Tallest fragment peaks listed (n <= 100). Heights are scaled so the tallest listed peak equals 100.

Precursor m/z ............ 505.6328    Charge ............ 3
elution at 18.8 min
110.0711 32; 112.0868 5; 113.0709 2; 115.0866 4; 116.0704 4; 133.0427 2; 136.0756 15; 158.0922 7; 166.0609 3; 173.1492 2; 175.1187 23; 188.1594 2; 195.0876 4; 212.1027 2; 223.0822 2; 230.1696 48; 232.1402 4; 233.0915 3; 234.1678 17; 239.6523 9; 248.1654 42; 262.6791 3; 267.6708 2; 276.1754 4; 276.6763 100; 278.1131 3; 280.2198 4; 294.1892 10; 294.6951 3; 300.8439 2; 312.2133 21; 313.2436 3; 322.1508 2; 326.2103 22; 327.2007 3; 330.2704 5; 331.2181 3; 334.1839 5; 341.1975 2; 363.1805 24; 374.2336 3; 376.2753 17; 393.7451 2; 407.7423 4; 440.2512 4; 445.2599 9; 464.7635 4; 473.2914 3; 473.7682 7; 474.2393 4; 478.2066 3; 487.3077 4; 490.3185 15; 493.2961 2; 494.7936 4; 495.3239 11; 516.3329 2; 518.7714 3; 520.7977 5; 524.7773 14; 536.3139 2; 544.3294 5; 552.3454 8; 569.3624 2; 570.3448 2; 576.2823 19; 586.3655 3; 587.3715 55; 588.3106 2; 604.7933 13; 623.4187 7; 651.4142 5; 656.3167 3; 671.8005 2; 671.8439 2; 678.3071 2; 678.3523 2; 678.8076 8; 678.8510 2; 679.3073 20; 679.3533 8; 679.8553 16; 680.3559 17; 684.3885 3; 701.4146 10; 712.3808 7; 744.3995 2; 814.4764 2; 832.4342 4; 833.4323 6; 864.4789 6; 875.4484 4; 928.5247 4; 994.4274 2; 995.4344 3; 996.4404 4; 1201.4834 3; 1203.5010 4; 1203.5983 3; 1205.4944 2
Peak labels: 376.28 = y1 +K(+229.16) | 490.32 = y2 +N | 587.37 = y3 +P | 294.19 = y3++ | 701.41 = y4 +N | 864.48 = y5 +Y | 495.32 = b2 +(+229.16)-KH | 248.17 = b2++ | 552.35 = b3 +G | 276.68 = b3++ | 651.41 = b4 +V | 326.21 = b4++ | 814.48 = b5 +Y | 407.74 = b5++ | 928.52 = b6 +N | 464.76 = b6++ | 473.29 = y2-NH3 | 569.36 = y3-H2O | 570.34 = y3-NH3 | 684.39 = y4-NH3 | 473.77 = y6-NH3++ | 239.65 = b2-NH3++ | 267.67 = b3-H2O++ | 330.27 = a1 | 623.42 = a4 | 195.09 = HG internal | 212.10 = NP internal | 278.11 = YN internal | 110.07 = Imm-H | 136.08 = Imm-Y | 230.17 = intact tag
Shortlist:
  (+229.16)-KHGVYNPNK(+229.16), 75%
  K(+229.16)HGVYNPNK(+229.16), 20%
The fragments leave the site open.
From protein: Malate dehydrogenase, mitochondrial (Mdh2, P08249) | Measured neutral mass: 1513.877 Da

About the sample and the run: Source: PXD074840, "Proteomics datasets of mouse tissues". The sample is from Mus musculus. Tissue lysis in RIPA, acetone precipitation, trypsin digestion, TMT11plex labelling, ZIC-HILIC glycopeptide enrichment; Vanquish Neo nanoLC, Orbitrap Exploris 240, DDA stepped HCD. The protease used was trypsin. Measured on Orbitrap Exploris 240 (HCD).